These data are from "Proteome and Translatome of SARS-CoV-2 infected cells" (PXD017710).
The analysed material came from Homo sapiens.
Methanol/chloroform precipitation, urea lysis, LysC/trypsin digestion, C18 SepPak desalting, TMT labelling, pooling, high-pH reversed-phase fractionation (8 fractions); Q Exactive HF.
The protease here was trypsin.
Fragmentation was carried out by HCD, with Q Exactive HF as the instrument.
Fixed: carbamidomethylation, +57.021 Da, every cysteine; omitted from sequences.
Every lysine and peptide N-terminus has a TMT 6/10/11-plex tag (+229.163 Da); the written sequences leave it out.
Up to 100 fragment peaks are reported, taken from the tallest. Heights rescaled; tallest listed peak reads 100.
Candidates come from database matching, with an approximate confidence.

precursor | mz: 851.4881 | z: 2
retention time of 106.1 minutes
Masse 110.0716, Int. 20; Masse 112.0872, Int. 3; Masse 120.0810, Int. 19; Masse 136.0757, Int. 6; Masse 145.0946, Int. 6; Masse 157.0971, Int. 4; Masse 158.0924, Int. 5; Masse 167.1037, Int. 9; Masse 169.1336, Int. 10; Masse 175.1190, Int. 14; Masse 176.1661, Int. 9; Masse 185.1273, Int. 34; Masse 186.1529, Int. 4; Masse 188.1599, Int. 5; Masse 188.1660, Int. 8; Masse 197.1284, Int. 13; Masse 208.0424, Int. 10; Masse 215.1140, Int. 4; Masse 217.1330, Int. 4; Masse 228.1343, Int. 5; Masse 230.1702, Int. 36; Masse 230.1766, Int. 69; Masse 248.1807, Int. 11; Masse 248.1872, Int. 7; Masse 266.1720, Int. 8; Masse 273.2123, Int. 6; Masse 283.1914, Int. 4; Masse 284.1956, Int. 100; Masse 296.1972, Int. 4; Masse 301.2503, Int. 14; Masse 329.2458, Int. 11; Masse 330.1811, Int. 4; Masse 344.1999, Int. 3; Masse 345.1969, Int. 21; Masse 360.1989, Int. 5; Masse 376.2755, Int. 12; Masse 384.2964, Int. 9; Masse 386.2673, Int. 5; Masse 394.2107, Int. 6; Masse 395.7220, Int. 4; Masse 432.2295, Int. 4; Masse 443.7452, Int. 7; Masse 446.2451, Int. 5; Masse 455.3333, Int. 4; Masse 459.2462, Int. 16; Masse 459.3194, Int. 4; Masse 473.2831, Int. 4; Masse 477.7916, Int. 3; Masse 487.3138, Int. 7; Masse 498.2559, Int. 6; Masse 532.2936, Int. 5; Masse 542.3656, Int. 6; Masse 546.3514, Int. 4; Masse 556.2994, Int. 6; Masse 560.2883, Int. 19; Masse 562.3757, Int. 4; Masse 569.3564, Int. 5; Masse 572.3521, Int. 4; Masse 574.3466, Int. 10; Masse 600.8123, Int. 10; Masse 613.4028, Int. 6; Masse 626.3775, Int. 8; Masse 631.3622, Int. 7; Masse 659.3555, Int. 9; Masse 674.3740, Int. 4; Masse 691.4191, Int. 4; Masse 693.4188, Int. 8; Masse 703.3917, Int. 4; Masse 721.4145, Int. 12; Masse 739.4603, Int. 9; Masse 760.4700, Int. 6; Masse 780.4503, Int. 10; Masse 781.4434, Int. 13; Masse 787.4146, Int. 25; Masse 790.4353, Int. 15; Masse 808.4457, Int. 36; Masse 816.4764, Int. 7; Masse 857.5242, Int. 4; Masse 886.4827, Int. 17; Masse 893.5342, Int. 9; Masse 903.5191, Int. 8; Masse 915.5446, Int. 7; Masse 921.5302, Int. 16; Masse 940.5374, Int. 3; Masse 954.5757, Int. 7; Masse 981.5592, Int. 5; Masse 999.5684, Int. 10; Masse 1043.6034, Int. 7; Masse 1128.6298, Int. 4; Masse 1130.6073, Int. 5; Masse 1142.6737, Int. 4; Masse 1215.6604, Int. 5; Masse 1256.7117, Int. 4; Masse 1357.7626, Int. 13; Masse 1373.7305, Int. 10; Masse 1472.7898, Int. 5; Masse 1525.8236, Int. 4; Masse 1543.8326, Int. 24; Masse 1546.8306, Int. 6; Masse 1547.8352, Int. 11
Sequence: DTNVQVLMVLGAGR
Posterior probability: 0.90
Calculated monoisotopic mass: 1700.9446 Da
Precursor mass error: +10.0 ppm
Intensity explained: 24%
Cleavages seen: 11 of 13
Protein: Protein arginine N-methyltransferase 5 (PRMT5, O14744)
Observed mass: 1700.962 Da
Order taken from the database: G11-G13
Labelled peaks:
  175.12 y1
  360.20 y4
  473.28 y5
  572.35 y6
  703.39 y7
  816.48 y8
  915.54 y9
  1043.60 y10
  1142.67 y11
  1256.71 y12
  1357.76 y13
  345.20 b1
  446.25 b2
  560.29 b3
  659.36 b4
  787.41 b5
  886.48 b6
  999.57 b7
  1130.61 b8
  158.09 y1-NH3
  215.11 y2-NH3
  981.56 b7-H2O
  532.29 a3
  631.36 a4
  112.09 immonium R-NH3
  230.17 whole tag